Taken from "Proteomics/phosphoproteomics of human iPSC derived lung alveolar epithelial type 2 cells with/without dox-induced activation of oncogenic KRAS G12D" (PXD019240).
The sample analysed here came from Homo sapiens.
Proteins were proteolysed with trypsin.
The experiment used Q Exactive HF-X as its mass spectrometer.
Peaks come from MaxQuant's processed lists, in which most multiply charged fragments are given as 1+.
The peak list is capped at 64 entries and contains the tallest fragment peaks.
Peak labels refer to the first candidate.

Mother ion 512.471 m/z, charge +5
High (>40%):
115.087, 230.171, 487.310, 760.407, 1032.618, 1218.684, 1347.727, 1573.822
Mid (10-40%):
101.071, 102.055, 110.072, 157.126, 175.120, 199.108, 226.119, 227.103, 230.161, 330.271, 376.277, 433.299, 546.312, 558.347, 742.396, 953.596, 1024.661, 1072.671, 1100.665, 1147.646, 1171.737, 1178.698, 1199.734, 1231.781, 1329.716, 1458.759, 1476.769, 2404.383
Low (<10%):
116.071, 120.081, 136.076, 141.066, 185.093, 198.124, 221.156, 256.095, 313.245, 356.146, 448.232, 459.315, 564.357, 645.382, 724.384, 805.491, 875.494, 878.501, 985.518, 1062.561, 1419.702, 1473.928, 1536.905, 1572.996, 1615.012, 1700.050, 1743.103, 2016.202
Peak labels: 175.120 y1, 448.232 y3, 805.491 y4, 1032.618 y7, 1147.646 y8, 1218.684 y9, 1347.727 y10, 1476.769 y11, 1573.822 y12, 487.310 b2, 558.347 b3, 645.382 b4, 760.407 b5, 985.518 b7, 1329.716 y10-H2O, 1458.759 y11-H2O, 742.396 b5-H2O, 330.271 a1, 459.315 a2, 198.124 internal-PQ-CO, 199.108 internal-PE-CO, 226.119 internal-PQ, 227.103 internal-PE, 356.146 internal-PEE, 101.071 imm. Q, 102.055 imm. E, 230.171 whole tag
Best match: K[TMT6plex]EASDPQPEEADGGLK[TMT6plex]SWR
Reliability: 0.65
Lower-ranked matches: [TMT6plex]-KEASDPQPEEADGGLK[TMT6plex]SWR, probability 0.35
The doubt is over which residue is modified.
From protein: F-actin-capping protein subunit alpha-1 (CAPZA1, P52907)